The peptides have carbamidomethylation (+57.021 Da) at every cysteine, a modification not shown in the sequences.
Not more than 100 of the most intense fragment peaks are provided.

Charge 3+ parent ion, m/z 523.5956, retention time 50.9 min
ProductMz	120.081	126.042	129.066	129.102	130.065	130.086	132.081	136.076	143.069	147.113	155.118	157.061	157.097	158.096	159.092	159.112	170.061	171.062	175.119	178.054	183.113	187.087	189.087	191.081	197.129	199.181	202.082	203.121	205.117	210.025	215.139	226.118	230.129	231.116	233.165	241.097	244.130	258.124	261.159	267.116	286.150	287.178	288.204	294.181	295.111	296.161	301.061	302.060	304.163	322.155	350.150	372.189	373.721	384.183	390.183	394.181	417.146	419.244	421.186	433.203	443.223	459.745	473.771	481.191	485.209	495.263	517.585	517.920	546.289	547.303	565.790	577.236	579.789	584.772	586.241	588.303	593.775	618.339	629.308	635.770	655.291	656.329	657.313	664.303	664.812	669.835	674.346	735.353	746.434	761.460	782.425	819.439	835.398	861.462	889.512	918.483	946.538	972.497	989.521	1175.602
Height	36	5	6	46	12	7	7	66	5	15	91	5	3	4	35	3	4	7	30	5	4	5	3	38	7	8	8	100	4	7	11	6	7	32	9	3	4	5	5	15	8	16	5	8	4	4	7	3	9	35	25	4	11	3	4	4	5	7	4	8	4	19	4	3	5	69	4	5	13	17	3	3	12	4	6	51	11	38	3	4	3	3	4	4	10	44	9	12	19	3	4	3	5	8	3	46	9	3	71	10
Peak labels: int. AG = 129.066 | imm(Y) = 136.076 | imm(W) = 159.092 | y1 = 175.119 | a2 = 203.121 | int. WA-CO = 230.129 | b2 = 231.116 | int. DK = 244.130 | int. WA = 258.124 | int. MY-CO = 267.116 | y2 = 288.204 | int. MY = 295.111 | int. YW-CO = 322.155 | int. YW = 350.150 | int. AGDK = 372.189 | y6²⁺ = 373.721 | b3 = 394.181 | y3 = 419.244 | int. YWA = 421.186 | int. DKAQ = 443.223 | y8²⁺ = 459.745 | int. MYW = 481.191 | y9²⁺ = 495.263 | prec-NH3³⁺ = 517.920 | y4 = 547.303 | y10-NH3²⁺ = 579.789 | y10²⁺ = 588.303 | y5 = 618.339 | y11²⁺ = 669.835 | y12²⁺ = 735.353 | y6 = 746.434 | y7 = 861.462 | y8 = 918.483 | y9-NH3 = 972.497 | y9 = 989.521 | y10 = 1175.602
Proposed peptides:
1) VMYWAGDKAQMLR [0.99]
Modifications: none
Precursor error: +0.7 ppm
Intensity explained: 59%
Bonds covered: 12 of 12
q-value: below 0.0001
From protein: Apolipoprotein Ba (apoba, A0A8C4DSJ0)
Location: 703-715
Taxon: Dicentrarchus labrax
Neutral mass: 1567.765 Da
Order not fixed by the main ion series: none

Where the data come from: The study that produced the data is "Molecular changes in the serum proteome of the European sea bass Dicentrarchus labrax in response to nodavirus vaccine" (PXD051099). The sample is from Dicentrarchus labrax. The study characterises the serum proteome of European sea bass by shotgun proteomics and compares serum from fish vaccinated against red-spotted grouper nervous necrosis nodavirus (RGNNV) with serum from unvaccinated fish. Recorded for this sample: material: blood serum. Protease for the digest: trypsin. Data were collected on Orbitrap Exploris 480.